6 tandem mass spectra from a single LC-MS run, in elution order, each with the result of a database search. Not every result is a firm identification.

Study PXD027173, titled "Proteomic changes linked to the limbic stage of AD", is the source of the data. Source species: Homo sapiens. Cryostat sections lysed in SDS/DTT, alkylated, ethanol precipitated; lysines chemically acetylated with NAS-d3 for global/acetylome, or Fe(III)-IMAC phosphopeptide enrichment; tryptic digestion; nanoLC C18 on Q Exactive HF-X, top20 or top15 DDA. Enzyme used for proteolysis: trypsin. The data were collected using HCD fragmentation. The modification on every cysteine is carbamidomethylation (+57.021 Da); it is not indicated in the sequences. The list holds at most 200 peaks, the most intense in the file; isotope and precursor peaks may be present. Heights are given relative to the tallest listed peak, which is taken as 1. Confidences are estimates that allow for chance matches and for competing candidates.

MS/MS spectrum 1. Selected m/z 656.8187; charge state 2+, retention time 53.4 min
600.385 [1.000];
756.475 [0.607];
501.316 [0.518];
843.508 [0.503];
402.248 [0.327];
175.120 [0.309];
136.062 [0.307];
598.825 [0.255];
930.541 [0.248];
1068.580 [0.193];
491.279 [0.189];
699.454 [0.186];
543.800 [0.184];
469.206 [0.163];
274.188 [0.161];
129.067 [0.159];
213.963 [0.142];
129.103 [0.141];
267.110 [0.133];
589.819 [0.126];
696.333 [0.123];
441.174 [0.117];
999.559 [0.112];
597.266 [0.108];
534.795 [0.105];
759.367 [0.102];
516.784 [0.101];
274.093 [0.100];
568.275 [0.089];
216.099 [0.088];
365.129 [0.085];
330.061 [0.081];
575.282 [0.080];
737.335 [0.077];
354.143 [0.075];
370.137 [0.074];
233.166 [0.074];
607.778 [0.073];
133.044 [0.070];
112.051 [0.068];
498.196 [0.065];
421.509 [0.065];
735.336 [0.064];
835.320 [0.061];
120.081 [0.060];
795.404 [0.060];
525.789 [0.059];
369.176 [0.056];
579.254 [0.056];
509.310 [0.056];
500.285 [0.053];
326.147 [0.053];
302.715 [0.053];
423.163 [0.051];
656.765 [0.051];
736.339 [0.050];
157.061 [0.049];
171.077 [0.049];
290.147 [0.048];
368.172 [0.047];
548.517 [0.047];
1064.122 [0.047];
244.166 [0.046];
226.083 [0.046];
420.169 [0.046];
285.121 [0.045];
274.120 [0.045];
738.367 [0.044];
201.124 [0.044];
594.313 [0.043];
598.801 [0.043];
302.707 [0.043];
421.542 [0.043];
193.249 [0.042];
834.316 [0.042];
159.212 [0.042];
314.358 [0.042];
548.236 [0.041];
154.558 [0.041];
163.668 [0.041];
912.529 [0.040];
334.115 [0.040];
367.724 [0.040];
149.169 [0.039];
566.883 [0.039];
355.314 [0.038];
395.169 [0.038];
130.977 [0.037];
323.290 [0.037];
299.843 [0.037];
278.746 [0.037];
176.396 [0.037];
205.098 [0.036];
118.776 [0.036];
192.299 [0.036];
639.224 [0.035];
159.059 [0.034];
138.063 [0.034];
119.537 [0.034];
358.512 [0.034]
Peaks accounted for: 175.120 y1; 274.188 y2; 402.248 y3; 501.316 y4; 600.385 y5; 699.454 y6; 756.475 y7; 843.508 y8; 930.541 y9; 129.067 b2; 216.099 b3; 912.529 y9-H2O; 999.559 y10-H3PO4; 500.285 y10-H3PO4 2+; 543.800 y11-H3PO4 2+; 285.121 b4-H3PO4
Interpretation: GASS[Phospho]SSGVVVQVR [0.98]
Modifications: phosphorylation on S4 | Molecular formula: C50H90N17O22P | Explained intensity: 44% | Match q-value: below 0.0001

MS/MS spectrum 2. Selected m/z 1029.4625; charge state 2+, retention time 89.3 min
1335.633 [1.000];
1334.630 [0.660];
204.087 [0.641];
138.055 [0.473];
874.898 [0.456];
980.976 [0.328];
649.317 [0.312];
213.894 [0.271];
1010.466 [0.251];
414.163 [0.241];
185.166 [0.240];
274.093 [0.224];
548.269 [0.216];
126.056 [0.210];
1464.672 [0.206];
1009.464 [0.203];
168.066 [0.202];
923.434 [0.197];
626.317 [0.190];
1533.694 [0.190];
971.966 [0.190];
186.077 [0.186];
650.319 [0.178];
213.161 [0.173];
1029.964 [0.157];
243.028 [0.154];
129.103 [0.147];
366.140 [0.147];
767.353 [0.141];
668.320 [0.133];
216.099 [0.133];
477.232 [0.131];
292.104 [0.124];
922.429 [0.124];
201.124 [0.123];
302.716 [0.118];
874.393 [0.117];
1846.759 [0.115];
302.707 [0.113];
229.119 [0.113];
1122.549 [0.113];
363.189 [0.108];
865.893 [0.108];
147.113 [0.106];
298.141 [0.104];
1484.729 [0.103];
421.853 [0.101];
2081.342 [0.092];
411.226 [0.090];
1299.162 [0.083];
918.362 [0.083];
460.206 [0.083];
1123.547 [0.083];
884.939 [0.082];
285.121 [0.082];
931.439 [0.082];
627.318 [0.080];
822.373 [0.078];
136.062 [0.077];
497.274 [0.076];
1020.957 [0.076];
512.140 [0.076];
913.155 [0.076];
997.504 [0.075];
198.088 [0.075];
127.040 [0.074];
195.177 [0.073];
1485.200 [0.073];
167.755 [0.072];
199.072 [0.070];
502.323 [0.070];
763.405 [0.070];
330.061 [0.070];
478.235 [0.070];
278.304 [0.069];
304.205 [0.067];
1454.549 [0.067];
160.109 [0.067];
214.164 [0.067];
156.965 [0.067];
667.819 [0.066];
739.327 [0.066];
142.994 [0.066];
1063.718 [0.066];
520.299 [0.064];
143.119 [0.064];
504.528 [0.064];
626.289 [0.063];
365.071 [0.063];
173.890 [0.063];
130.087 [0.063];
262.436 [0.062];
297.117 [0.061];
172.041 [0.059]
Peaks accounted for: 147.113 y1; 363.189 y3; 477.232 y4; 548.269 y5; 649.317 y6; 922.429 y8; 1009.464 y9; 1122.549 y10; 1334.630 y12; 667.819 y12 2+; 213.161 b2; 129.103 y1-H2O; 130.087 y1-NH3; 460.206 y4-NH3; 874.393 y16-H3PO4 2+; 411.226 b4-NH3; 497.274 b5-H3PO4; 626.317 b6-H3PO4; 918.362 b8-H2O; 185.166 a2; 1020.957 prec-NH3 2+; 512.140 int. SQS[Phospho]E; 214.164 b2 isotope; 478.235 y4 isotope; 627.318 b6-H3PO4 isotope; 650.319 y6 isotope; 1010.466 y9 isotope; 1123.547 y10 isotope; 1335.633 y12 isotope
Interpretation: VISQS[Phospho]EPDLSCITANTDK [0.90]; or VIS[Phospho]QSEPDLSCITANTDK [0.10]
Positional isomers that this scan does not fully resolve.
Modifications: phosphorylation on S5 | Molecular formula: C81H137N22O36PS | Explained intensity: 38%

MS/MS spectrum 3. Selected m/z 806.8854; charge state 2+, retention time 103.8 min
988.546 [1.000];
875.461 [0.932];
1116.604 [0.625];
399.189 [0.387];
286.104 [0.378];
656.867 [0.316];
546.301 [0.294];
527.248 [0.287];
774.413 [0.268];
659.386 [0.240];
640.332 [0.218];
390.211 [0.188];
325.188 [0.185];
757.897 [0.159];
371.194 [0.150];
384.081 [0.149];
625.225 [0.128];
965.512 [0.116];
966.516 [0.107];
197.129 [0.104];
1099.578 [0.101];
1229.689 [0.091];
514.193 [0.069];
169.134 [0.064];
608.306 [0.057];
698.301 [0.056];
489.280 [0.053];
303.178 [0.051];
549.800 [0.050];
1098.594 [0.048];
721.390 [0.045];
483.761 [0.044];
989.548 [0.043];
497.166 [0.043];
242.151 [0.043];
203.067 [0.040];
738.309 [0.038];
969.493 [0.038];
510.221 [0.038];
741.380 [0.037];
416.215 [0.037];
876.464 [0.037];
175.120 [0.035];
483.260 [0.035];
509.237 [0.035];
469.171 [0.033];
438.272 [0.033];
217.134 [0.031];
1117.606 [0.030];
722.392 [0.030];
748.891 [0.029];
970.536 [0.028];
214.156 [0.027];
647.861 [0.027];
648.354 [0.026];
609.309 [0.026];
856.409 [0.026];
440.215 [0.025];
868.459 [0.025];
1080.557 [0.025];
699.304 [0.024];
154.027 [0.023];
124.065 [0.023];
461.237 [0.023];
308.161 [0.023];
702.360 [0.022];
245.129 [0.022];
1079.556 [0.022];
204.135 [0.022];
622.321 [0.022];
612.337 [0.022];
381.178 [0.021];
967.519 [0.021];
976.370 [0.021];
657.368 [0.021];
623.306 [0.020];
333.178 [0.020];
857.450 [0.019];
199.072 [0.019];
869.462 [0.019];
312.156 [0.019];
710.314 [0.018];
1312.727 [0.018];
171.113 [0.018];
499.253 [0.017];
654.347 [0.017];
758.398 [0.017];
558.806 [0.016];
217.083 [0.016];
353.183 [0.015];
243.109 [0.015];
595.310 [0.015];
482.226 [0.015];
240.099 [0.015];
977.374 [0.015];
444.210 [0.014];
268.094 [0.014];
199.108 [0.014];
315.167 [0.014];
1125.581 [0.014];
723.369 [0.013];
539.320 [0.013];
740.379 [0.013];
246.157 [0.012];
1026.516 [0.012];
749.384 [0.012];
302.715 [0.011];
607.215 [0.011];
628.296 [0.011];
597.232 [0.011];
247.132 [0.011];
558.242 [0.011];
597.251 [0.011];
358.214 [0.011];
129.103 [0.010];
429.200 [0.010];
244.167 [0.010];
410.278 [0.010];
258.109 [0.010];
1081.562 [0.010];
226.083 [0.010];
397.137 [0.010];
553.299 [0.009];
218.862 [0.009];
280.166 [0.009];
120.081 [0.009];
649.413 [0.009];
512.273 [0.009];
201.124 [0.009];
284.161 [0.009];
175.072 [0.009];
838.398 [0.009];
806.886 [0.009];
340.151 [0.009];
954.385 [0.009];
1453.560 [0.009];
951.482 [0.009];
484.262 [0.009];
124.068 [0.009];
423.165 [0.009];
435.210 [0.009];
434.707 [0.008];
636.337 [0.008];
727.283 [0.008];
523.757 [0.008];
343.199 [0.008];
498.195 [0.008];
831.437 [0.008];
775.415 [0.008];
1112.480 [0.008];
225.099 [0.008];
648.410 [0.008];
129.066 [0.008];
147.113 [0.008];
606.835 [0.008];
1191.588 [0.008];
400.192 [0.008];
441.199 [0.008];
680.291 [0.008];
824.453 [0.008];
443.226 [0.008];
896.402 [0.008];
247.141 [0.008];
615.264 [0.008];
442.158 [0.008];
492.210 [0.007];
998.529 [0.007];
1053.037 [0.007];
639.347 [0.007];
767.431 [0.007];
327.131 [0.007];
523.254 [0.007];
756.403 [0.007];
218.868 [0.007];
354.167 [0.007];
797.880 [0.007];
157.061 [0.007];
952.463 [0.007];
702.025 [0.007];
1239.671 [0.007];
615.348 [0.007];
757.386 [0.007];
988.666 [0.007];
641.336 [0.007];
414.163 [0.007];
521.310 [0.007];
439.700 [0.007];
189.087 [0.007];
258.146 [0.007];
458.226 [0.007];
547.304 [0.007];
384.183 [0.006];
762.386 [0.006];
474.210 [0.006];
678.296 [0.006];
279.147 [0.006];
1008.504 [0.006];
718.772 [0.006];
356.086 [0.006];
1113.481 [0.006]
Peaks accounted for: 175.120 y1; 246.157 y2; 303.178 y3; 390.211 y4; 489.280 y5; 546.301 y6; 659.386 y7; 774.413 y8; 875.461 y9; 988.546 y10; 1116.604 y11; 558.806 y11 2+; 1229.689 y12; 615.348 y12 2+; 203.067 b2; 384.081 b3; 497.166 b4; 625.225 b5; 738.309 b6; 954.385 b8; 756.403 y8-H2O; 757.386 y8-NH3; 857.450 y9-H2O; 970.536 y10-H2O; 1098.594 y11-H2O; 1099.578 y11-NH3; 549.800 y11-H2O 2+; 606.835 y12-NH3 2+; 1312.727 y13-H3PO4; 656.867 y13-H3PO4 2+; 286.104 b3-H3PO4; 399.189 b4-H3PO4; 527.248 b5-H3PO4; 607.215 b5-H2O; 640.332 b6-H3PO4; 741.380 b7-H3PO4; 856.409 b8-H3PO4; 969.493 b9-H3PO4; 1026.516 b10-H3PO4; 1125.581 b11-H3PO4; 175.072 a2; 356.086 a3; 469.171 a4; 597.232 a5; 710.314 a6; 757.897 prec-H3PO4 2+; 797.880 prec-H2O 2+; 806.886 prec 2+; 129.066 int. GA; 171.113 int. LG; 189.087 int. TD-CO; 199.072 int. TD-H2O; 214.156 int. LQ-CO; 217.083 int. TD; 242.151 int. LQ; 315.167 int. VSGA; 325.188 int. QIT-H2O; 343.199 int. QIT; 423.165 int. T[Phospho]LQ; 458.226 int. QITD; 400.192 b4-H3PO4 isotope; 547.304 y6 isotope; 641.336 b6-H3PO4 isotope; 657.368 y13-H3PO4 2+ isotope; 758.398 prec-H3PO4 2+ isotope; 775.415 y8 isotope; 876.464 y9 isotope; 989.548 y10 isotope; 1117.606 y11 isotope
Interpretation: SDT[Phospho]LQITDLGVSGAR [0.95]
Modifications: phosphorylation on T3 | Molecular formula: C63H110N19O28P | Explained intensity: 74% | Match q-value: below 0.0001

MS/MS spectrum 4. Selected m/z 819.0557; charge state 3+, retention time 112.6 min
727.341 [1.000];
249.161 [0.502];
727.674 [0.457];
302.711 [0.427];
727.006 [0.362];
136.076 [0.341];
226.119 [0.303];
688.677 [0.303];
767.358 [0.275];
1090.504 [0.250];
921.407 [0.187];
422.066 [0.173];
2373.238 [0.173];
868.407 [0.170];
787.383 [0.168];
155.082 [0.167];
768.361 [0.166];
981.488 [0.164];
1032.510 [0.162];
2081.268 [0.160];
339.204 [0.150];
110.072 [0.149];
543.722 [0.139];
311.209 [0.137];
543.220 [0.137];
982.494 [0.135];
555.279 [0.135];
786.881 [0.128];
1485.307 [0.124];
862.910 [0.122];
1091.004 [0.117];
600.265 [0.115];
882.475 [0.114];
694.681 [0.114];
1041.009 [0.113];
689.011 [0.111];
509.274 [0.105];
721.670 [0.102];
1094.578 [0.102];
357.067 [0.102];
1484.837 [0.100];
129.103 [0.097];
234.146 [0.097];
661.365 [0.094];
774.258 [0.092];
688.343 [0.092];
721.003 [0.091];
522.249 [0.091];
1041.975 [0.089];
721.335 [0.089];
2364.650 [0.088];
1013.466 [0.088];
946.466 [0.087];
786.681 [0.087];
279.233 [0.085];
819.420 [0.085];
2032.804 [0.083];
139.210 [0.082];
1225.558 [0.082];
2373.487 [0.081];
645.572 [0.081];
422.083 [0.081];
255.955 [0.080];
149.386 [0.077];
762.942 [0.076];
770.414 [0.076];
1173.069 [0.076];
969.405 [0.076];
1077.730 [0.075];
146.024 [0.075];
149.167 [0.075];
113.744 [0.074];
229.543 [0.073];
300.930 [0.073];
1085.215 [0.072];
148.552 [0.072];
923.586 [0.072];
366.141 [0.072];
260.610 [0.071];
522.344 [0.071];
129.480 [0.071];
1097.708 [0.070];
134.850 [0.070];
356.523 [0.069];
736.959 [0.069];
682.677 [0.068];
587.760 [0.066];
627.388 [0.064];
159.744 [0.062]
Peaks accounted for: 234.146 y2; 555.279 y5; 767.358 y7; 868.407 y8; 981.488 y9; 1094.578 y10; 786.881 y14 2+; 727.006 y20 3+; 129.103 y1-H2O; 1041.009 y20-H3PO4 2+; 882.475 b9-H3PO4; 249.161 a2; 226.119 int. PGA; 339.204 int. LPGA; 110.072 imm. H; 136.076 imm. Y; 768.361 y7 isotope; 787.383 y14 2+ isotope; 982.494 y9 isotope
Interpretation: YLPGAITS[Phospho]PDEHILTPDSSFSK [0.75]; or YLPGAIT[Phospho]SPDEHILTPDSSFSK [0.10]
Positional isomers that this scan does not fully resolve.

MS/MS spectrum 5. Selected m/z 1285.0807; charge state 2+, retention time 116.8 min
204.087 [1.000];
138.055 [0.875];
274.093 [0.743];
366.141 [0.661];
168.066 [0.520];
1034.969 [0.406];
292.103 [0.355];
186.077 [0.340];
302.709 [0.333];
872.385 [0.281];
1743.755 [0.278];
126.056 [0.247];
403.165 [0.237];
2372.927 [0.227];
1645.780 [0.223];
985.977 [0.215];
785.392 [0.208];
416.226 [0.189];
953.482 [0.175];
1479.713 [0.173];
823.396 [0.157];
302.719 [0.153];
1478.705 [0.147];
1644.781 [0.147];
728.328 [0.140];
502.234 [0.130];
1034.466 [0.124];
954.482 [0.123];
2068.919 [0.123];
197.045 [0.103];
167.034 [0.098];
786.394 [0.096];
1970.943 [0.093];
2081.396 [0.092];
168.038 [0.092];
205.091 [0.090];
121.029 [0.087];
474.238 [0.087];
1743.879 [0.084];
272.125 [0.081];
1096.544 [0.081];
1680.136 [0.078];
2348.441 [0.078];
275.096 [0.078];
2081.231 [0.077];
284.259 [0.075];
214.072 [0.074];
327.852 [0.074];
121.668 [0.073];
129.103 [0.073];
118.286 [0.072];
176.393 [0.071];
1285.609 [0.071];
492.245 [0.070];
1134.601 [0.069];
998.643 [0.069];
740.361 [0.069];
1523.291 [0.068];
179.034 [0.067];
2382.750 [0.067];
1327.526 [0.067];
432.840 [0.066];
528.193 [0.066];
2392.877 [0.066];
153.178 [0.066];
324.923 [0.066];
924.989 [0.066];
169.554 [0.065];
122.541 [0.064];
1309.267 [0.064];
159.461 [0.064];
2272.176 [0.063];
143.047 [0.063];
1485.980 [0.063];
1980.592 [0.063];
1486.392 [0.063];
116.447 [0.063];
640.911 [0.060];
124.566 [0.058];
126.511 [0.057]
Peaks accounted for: 416.226 y4; 785.392 y8; 953.482 y10; 1478.705 y15; 1034.466 y20 2+; 272.125 b3; 403.165 b4; 502.234 b5; 1644.781 y17-H3PO4; 474.238 a5; 786.394 y8 isotope; 954.482 y10 isotope; 1479.713 y15 isotope; 1645.780 y17-H3PO4 isotope
Interpretation: AAEMVPDLPS[Phospho]PPMEAPAPASNPSGR [0.90]
Modifications: phosphorylation on S10 | Molecular formula: C106H170N29O39PS2 | Explained intensity: 17% | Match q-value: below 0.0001

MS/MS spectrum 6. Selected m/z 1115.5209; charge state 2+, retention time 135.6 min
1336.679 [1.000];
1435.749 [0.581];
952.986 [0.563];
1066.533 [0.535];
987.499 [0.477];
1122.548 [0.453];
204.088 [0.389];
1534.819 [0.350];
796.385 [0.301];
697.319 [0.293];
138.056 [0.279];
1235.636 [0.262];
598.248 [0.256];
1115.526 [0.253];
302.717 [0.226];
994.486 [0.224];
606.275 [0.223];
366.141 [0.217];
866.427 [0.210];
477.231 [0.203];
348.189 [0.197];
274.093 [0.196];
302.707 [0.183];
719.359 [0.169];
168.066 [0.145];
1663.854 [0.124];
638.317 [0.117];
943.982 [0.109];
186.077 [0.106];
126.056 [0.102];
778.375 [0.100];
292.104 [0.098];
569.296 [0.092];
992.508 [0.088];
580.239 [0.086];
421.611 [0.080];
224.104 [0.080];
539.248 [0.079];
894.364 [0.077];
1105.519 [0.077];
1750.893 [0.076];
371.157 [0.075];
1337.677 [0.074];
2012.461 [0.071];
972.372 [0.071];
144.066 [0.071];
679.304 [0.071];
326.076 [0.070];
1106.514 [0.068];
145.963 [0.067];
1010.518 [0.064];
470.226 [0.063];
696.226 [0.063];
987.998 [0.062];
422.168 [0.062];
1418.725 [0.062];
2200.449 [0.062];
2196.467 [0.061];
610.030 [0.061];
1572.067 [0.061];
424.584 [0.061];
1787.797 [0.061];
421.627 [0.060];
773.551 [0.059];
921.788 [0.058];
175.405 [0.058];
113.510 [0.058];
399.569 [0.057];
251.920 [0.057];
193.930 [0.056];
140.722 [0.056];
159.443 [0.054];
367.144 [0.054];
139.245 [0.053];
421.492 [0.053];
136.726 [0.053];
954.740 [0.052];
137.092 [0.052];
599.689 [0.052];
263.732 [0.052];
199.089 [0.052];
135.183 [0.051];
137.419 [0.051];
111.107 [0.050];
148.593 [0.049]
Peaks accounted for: 348.189 y3; 477.231 y4; 606.275 y5; 719.359 y6; 866.427 y7; 994.486 y8; 1122.548 y9; 1235.636 y10; 1336.679 y11; 1435.749 y12; 1534.819 y13; 1663.854 y14; 1750.893 y15; 952.986 y17 2+; 326.076 b3; 696.226 b7; 894.364 b9; 1105.519 y9-NH3; 1418.725 y12-NH3; 943.982 y17-H2O 2+; 987.499 y18-H3PO4 2+; 598.248 b7-H3PO4; 697.319 b8-H3PO4; 796.385 b9-H3PO4; 1010.518 b11-H3PO4; 1066.533 prec-H3PO4 2+; 1115.526 prec 2+; 371.157 int. PGSE; 470.226 int. PGSEV; 569.296 int. PGSEVV; 987.998 y18-H3PO4 2+ isotope; 1106.514 y9-NH3 isotope; 1337.677 y11 isotope
Interpretation: TGS[Phospho]PGSEVVTLQQFLEESNK [0.85]; or T[Phospho]GSPGSEVVTLQQFLEESNK [0.15]
Positional isomers that this scan does not fully resolve.
Modifications: phosphorylation on S3 | Molecular formula: C92H149N24O38P | Explained intensity: 63%